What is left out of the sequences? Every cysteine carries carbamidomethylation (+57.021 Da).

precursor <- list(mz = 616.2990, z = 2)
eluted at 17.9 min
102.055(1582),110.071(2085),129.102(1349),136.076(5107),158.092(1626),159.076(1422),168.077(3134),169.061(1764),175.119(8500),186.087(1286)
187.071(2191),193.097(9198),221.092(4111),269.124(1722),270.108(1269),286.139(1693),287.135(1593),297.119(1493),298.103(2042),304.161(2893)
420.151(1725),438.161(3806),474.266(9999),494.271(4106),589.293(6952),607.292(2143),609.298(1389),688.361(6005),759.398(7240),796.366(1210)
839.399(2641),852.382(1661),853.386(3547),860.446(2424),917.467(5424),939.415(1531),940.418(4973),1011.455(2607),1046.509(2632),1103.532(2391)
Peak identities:
mz,ion
175.12,y1 +R
304.16,y2 +E
474.27,y4 +AV
589.29,y5 +D
688.36,y6 +V
759.40,y7 +A
860.45,y8 +T
917.47,y9 +G
1046.51,y10 +E
1103.53,y11 +G
186.09,b2 +QG
168.08,b2-H2O
169.06,b2-NH3
297.12,b3-H2O
298.10,b3-NH3
158.09,a2
287.14,a3
607.29,parent-H2O^2
159.08,GT internal
187.07,GE internal
286.14,AVD internal
102.06,imm E
Call: QGEGTAVDAVER 0.99
Mods: none | Chemical formula: C49H82N16O21 | Precursor error: -0.5 ppm | Matched intensity: 59% | Backbone bonds with an ion: 10 of 11 | Residues the ladder does not order: A9-V10
Apparently also in the isolation window: GYASGGEDGYVR/2 at m/z 615.77, with b2 221.09, y4 494.27, y5 609.30, y8 852.38, y9 939.42

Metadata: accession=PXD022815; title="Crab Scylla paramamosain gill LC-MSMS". Species of origin: Scylla paramamosain. For digestion, trypsin was used. MS instrument: Orbitrap Fusion Lumos | fragmentation: HCD.